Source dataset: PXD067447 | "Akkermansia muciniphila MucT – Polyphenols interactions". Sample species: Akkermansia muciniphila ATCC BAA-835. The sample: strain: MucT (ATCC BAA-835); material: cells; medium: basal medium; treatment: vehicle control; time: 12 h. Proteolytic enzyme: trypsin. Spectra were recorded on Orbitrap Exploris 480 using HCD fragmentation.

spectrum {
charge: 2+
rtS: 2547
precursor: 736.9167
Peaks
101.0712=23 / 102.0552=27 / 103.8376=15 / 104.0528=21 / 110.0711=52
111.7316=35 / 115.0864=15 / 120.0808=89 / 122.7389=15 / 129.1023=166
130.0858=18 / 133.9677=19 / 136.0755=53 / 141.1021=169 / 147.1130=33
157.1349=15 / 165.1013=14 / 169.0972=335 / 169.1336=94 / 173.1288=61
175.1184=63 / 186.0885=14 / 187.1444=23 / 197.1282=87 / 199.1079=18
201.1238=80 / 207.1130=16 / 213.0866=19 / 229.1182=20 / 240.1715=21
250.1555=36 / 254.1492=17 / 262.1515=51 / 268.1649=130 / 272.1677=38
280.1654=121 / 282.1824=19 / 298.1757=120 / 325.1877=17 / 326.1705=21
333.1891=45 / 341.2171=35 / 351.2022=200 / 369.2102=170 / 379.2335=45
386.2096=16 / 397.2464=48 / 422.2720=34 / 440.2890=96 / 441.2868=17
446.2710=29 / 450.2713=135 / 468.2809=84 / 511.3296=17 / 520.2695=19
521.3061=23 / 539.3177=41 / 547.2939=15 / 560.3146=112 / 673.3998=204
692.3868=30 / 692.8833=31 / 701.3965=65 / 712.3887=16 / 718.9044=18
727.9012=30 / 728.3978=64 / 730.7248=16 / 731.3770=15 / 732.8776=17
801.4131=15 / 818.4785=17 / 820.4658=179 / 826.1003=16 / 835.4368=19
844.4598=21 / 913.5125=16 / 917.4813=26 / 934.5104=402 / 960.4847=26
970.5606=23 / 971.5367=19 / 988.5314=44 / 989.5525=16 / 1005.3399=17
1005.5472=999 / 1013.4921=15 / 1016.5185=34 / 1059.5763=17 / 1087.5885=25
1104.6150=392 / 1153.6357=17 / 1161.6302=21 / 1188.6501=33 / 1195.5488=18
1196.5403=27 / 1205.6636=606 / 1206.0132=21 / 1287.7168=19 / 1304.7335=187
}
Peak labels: 1005.5472 y9; 1205.6636 y11; 934.5104 y8; 1104.6150 y10; 169.0972 b2; 673.3998 y6; 351.2022 b4-H2O; 1304.7335 y12; 820.4658 y7; 369.2102 b4; 141.1021 a2; 450.2713 b5-H2O; 268.1649 b3; 280.1654 int. PVT-H2O; 298.1757 int. PVT; 560.3146 y5; 440.2890 a5; 169.1336 int. PV-CO; 120.0808 Imm-F; 197.1282 int. PV; 468.2809 b5; 201.1238 int. VT; 701.3965 y13++; 728.3978 parent-NH3++; 175.1184 y1; 173.1288 int. VT-CO; 262.1515 y2; 397.2464 int. PVTV; 333.1891 y3; 539.3177 b6; 250.1555 b3-H2O; 341.2171 a4; 692.8833 y13-NH3++; 692.3868 y13-H2O++; 446.2710 y4; 917.4813 y8-NH3; 1087.5885 y10-NH3; 521.3061 b6-H2O; 240.1715 a3; 913.5125 b9; 186.0885 int. AN
Proposed peptide: APVTVANFLNLASR (very strong)
PTMs: none
Monoisotopic mass: 1471.8147 Da
Error: +2.8 ppm
Bonds covered: 13 of 13
From protein: Peptidyl-prolyl cis-trans isomerase (Amuc_0949, B2UQP6)
Species: Akkermansia muciniphila
Measured neutral mass: 1471.819 Da
Stretches of unproven order: none